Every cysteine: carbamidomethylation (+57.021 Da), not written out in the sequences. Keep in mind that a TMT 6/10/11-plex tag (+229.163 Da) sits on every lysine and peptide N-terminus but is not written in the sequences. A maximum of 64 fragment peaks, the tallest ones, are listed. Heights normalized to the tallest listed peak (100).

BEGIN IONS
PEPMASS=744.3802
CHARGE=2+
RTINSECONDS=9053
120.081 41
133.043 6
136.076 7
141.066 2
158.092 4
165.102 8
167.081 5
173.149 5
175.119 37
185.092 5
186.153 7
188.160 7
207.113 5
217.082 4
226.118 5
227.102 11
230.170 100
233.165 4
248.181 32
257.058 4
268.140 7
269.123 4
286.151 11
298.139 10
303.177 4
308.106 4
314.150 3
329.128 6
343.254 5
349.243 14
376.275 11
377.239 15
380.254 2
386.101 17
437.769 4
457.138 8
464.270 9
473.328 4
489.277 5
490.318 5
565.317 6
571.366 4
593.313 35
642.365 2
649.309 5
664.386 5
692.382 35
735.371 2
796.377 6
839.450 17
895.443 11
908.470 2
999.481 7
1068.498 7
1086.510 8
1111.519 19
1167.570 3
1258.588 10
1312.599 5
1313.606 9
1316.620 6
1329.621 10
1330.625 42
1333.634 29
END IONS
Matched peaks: 175.119 -> y1 +R, 303.177 -> y2 +Q, 489.277 -> y4 +SV, 649.309 -> y5 +C, 796.377 -> y6 +F, 895.443 -> y7 +V, 1111.519 -> y9 +SE, 377.239 -> b1 +F, 464.270 -> b2 +S, 593.313 -> b3 +E, 692.382 -> b4 +V, 839.450 -> b5 +F, 999.481 -> b6 +C, 1086.510 -> b7 +S, 158.092 -> y1-NH3, 286.151 -> y2-NH3, 1068.498 -> b7-H2O, 1167.570 -> b8-H2O, 349.243 -> a1, 565.317 -> a3, 664.386 -> a4, 735.371 -> parent-H2O^2, 217.082 -> int. SE, 308.106 -> int. FC, 120.081 -> immonium F, 133.043 -> immonium C(cam), 230.170 -> cleaved tag
Leading candidate: FSEVFCSVQR (prob. 0.99)
Molecular formula: C63[13C]4H103N16[15N]O19S
Theoretical neutral mass: 1486.7441 Da
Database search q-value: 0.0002
Protein: E3 ubiquitin-protein ligase RNF213 (RNF213, Q63HN8)
Location: 1609-1618
Neutral mass: 1486.746 Da
Order not fixed by the main ion series: none

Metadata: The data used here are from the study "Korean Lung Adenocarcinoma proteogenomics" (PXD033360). The sample material stems from Homo sapiens. Recorded for this sample: material: lung tissue; clinical group: never-smoker lung adenocarcinoma without EGFR or ALK alteration; extract: tryptic peptides, high-pH reversed-phase fraction, global proteome; fraction: 13. The digest was prepared with trypsin. Instrument = Q Exactive; fragmentation = HCD.